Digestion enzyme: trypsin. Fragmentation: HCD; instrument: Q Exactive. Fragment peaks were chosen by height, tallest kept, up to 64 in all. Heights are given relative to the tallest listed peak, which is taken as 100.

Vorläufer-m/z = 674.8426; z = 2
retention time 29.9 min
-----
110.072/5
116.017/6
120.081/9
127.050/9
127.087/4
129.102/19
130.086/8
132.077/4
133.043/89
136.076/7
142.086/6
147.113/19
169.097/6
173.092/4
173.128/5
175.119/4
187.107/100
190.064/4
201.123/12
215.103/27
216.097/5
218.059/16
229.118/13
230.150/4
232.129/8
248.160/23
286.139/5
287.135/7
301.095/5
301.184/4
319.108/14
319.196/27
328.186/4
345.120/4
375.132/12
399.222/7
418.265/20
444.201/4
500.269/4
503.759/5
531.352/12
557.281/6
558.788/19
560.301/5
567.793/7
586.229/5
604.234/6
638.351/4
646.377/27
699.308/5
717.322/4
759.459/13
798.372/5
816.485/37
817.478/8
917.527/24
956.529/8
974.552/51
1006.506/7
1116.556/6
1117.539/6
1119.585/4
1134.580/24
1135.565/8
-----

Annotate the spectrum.
147.113 is y(1), 248.160 is y(2), 319.196 is y(3), 418.265 is y(4), 531.352 is y(5), 646.377 is y(6), 759.459 is y(7), 816.485 is y(8), 917.527 is y(9), 974.552 is y(10), 1134.580 is y(11), 567.793 is y(11)^2+, 215.103 is b(2), 375.132 is b(3), 129.102 is y(1)-18, 130.086 is y(1)-17, 230.150 is y(2)-18, 301.184 is y(3)-18, 956.529 is y(10)-18, 1116.556 is y(11)-18, 558.788 is y(11)-18^2+, 187.107 is a(2), 173.092 is int. AT, 190.064 is int. C(cam)G-28, 201.123 is int. ID-28, 216.097 is int. GTG, 218.059 is int. C(cam)G, 229.118 is int. ID, 286.139 is int. GID, 301.095 is int. C(cam)GT-18, 319.108 is int. C(cam)GT, 328.186 is int. DIV, 399.222 is int. GIDI, 133.043 is imm(C(cam))

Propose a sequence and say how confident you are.
DVC(cam)GTGIDIVATK [99%]

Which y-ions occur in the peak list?
y1, y2, y3, y4, y5, y6, y7, y8, y9, y10 and y11.

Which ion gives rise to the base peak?
m/z 187.107 is assigned as a(2), that is, the first 2 residues (DV), charge 1+, minus CO.